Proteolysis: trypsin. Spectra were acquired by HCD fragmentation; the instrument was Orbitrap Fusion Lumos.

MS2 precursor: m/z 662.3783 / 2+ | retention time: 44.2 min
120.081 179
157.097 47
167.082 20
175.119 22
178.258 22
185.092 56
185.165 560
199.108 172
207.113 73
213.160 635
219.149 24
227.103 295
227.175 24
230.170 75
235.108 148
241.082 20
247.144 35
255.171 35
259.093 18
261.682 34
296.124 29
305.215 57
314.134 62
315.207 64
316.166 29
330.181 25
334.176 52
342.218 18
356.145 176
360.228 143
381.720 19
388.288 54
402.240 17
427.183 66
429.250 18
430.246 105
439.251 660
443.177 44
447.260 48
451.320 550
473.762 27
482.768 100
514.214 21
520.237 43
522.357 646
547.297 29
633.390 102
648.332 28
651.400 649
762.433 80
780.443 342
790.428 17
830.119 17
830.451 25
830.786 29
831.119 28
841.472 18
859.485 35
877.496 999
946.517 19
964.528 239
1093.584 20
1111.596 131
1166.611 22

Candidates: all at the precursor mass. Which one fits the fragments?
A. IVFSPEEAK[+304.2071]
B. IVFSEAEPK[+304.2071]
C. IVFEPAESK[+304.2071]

Select A (IVFSPEEAK[+304.2071]).

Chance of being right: 0.99
Assignments: 877.496 = y5 | 439.251 = y5++ | 651.400 = y3 | 522.357 = y2 | 213.160 = b2 | 185.165 = a2 | 451.320 = y1 | 780.443 = y4 | 227.103 = int(PE) | 964.528 = y6 | 120.081 = immonium F | 356.145 = int(PEE) | 199.108 = int(PE-CO) | 235.108 = int(FS) | 360.228 = b3 | 1111.596 = y7 | 430.246 = y5-H2O++ | 633.390 = y3-H2O | 482.768 = y6++ | 762.433 = y4-H2O | 207.113 = int(FS-CO) | 427.183 = int(PEEA) | 314.134 = int(SPE) | 305.215 = intact tag | 185.092 = int(SP) | 334.176 = int(VFS) | 447.260 = b4 | 157.097 = int(SP-CO) | 443.177 = int(SPEE) | 247.144 = int(VF) | 859.485 = y5-H2O | 296.124 = int(SPE-H2O) | 316.166 = int(VFS-H2O) | 547.297 = y7-H2O++ | 473.762 = y6-H2O++ | 219.149 = int(VF-CO) | 241.082 = int(EE-H2O) | 1093.584 = y7-H2O | 167.082 = int(SP-H2O) | 381.720 = y4-H2O++ | 946.517 = y6-H2O | 259.093 = int(EE) | 429.250 = b4-H2O | 342.218 = b3-H2O